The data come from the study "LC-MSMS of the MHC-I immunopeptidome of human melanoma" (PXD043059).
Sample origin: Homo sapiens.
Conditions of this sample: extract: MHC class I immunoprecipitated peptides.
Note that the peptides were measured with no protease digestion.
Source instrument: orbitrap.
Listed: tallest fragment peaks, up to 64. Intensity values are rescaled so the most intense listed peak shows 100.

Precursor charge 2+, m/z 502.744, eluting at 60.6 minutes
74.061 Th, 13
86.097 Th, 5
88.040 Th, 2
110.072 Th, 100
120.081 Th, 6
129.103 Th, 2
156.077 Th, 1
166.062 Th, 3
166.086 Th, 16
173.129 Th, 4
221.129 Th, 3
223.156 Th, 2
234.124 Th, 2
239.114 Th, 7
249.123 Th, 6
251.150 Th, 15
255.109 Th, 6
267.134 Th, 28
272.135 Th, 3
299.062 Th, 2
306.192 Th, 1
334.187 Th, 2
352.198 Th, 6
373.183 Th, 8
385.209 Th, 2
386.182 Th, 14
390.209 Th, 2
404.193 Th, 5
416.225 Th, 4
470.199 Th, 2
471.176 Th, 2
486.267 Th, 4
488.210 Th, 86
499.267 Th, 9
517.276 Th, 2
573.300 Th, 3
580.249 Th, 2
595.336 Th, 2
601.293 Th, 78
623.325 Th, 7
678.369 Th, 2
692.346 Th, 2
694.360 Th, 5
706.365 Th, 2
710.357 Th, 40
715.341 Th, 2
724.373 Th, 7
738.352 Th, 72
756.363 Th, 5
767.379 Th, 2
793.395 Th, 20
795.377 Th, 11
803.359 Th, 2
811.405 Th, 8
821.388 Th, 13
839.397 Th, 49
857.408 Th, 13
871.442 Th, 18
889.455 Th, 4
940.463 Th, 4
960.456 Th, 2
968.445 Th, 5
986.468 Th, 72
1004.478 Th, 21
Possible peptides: {"DRTDIHTF": 0.99}
Bond coverage: 7 of 7 | Source protein: 17-beta-hydroxysteroid dehydrogenase type 1 (HSD17B1, P14061) | Location: 206-213 | Organism: Homo sapiens | Precursor neutral mass: 1003.473 Da | Residues whose order the peaks leave open: none
Annotation: 166.086 -> y1 | 267.134 -> y2 | 404.193 -> y3 | 517.276 -> y4 | 889.455 -> y7 | 272.135 -> b2 | 373.183 -> b3 | 488.210 -> b4 | 601.293 -> b5 | 738.352 -> b6 | 839.397 -> b7 | 249.123 -> y2-H2O | 386.182 -> y3-H2O | 499.267 -> y4-H2O | 715.341 -> y6-H2O | 871.442 -> y7-H2O | 255.109 -> b2-NH3 | 470.199 -> b4-H2O | 821.388 -> b7-H2O | 88.040 -> a1 | 573.300 -> a5 | 710.357 -> a6 | 811.405 -> a7 | 1004.478 -> p | 223.156 -> internal-IH-CO | 239.114 -> internal-HT | 251.150 -> internal-IH | 334.187 -> internal-IHT-H2O | 352.198 -> internal-IHT | 486.267 -> internal-RTDI | 74.061 -> T immonium | 86.097 -> L/I immonium | 110.072 -> H immonium | 120.081 -> F immonium